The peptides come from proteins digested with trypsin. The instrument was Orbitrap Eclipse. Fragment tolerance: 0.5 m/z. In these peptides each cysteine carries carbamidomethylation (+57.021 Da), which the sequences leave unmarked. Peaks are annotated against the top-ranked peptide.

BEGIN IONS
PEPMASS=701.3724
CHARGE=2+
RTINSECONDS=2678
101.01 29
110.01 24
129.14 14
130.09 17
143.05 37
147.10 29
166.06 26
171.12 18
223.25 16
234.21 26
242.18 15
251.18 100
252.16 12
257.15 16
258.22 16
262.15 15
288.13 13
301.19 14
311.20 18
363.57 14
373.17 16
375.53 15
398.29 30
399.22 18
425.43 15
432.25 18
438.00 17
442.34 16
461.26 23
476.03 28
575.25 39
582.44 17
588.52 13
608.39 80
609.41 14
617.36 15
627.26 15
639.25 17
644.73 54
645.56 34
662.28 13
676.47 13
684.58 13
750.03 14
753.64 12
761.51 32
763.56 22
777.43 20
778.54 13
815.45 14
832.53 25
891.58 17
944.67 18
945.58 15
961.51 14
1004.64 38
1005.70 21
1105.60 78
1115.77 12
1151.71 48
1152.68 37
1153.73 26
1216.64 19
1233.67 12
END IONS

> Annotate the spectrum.
147.10: y1, 262.15: y2, 432.25: y4, 662.28: y6, 763.56: y7, 891.58: y8, 1004.64: y9, 1151.71: y10, 644.73: y11^2, 251.18: b2, 398.29: b3, 129.14: y1-H2O, 223.25: a2, 110.01: Imm-H, 1005.70: y9 13C, 1152.68: y10 13C

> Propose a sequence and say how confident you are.
LHFLQTTEGIDK
ID confidence: 0.99
Other contenders: none

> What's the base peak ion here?
m/z 251.18 represents b2, namely the first 2 residues (LH), charge 1+.

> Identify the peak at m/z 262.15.
For m/z 262.15, the assignment is y2: the last 2 residues (DK), charge 1+.

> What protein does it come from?
Endoplasmic reticulum oxidoreductin, putative (TGME49_300380, S8G1J8), residues 461 to 472.

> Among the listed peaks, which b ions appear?
b2 and b3.